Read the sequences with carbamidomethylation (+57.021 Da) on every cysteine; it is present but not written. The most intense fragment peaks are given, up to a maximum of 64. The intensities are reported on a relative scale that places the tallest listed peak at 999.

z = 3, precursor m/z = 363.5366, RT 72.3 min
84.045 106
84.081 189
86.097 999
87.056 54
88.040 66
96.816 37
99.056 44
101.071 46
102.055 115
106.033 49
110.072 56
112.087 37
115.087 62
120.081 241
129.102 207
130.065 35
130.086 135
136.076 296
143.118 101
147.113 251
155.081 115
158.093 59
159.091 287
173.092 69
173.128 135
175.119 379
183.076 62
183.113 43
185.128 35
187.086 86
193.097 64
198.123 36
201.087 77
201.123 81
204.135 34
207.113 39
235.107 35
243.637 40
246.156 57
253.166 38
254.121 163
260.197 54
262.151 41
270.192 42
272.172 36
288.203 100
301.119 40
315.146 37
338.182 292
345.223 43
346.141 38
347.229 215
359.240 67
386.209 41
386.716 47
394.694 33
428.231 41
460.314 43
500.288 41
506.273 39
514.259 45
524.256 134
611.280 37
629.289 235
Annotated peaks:
| m/z | ion |
|---|---|
| 84.045 | E-H2O immonium |
| 84.081 | K-NH3 immonium |
| 86.097 | L/I immonium |
| 88.040 | D immonium |
| 102.055 | E immonium |
| 112.087 | R-NH3 immonium |
| 129.102 | y1-H2O |
| 130.086 | y1-NH3 |
| 147.113 | y1 |
| 253.166 | b2-NH3 |
| 260.197 | y2 |
| 270.192 | b2 |
| 315.146 | b5++ |
| 347.229 | y3 |
| 460.314 | y4 |
| 514.259 | b4 |
| 611.280 | b5-H2O |
| 629.289 | b5 |
Sequence: LRN(+0.98)EDISLK
Certainty: 0.95
Could also be: none
Mods: deamidation on N3; Elemental formula: C46H81N13O17; Error: +0.6 ppm; Explained intensity: 42%; Cleavages seen: 6 of 8; Neutral mass: 1087.588 Da

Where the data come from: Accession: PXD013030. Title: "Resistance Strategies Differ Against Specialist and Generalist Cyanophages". Experimental condition: organism: Synechococcus; treatment: uninfected. Digest: trypsin. Fragmentation: HCD; instrument: Q Exactive.